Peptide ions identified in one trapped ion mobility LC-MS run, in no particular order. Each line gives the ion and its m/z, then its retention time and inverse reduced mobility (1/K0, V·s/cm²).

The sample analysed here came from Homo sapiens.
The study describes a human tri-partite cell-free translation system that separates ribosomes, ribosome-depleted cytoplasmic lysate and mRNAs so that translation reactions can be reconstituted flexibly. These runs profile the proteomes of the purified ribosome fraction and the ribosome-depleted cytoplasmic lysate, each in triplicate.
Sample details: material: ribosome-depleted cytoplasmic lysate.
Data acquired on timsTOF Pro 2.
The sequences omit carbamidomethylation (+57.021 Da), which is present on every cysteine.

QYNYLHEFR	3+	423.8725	45.2	0.763
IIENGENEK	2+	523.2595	11.3	0.845
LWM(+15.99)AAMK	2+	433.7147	40.6	0.750
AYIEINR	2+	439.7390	43.3	0.786
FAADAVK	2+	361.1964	21.4	0.687
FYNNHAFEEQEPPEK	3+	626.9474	36.8	0.807
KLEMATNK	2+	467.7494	11.6	0.805
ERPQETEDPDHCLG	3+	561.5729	22.0	0.760
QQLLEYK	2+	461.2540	37.2	0.814
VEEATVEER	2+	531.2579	16.5	0.863
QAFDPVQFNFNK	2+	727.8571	78.4	0.982
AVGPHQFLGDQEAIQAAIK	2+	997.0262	69.8	1.169
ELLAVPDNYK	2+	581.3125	61.3	0.915
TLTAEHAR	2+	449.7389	9.0	0.783
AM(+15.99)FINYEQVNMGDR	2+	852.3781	64.2	1.055
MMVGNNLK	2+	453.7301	30.6	0.779
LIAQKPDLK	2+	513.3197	27.1	0.878
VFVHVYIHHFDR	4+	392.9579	44.9	0.708
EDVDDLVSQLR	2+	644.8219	76.2	0.935
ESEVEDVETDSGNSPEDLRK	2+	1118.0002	38.2	1.203
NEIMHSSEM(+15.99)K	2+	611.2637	10.1	0.902
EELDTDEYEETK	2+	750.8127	33.2	0.996
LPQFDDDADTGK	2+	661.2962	43.8	0.956
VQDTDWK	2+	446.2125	19.3	0.755
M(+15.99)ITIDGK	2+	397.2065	50.4	0.748
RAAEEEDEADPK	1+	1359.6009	9.0	1.540
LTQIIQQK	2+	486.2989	30.8	0.829
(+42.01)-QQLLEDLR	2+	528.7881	70.5	0.880
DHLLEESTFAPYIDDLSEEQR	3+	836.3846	92.3	0.932
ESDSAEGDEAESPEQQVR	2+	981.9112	24.3	1.075
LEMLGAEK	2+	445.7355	39.5	0.777
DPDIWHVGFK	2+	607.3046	71.8	0.907
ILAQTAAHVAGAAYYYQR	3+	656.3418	58.0	0.968
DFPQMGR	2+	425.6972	39.2	0.762
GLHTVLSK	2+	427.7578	20.7	0.795
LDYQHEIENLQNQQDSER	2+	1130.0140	56.9	1.190
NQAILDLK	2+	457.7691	50.5	0.800
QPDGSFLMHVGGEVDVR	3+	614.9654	71.7	0.861
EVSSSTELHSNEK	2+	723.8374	11.7	0.985
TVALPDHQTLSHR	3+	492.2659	29.4	0.767
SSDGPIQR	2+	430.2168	12.9	0.747
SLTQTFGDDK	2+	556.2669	34.3	0.858
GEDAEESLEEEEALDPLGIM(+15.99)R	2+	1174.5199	86.7	1.229
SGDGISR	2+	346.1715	5.1	0.682
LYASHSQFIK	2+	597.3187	31.2	0.939
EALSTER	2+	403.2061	12.2	0.756
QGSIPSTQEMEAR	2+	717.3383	35.4	0.970
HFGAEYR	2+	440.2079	14.9	0.788
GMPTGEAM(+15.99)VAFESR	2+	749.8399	54.6	0.979
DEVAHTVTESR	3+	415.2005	16.0	0.726
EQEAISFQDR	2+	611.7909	38.3	0.885
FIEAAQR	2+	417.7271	21.5	0.756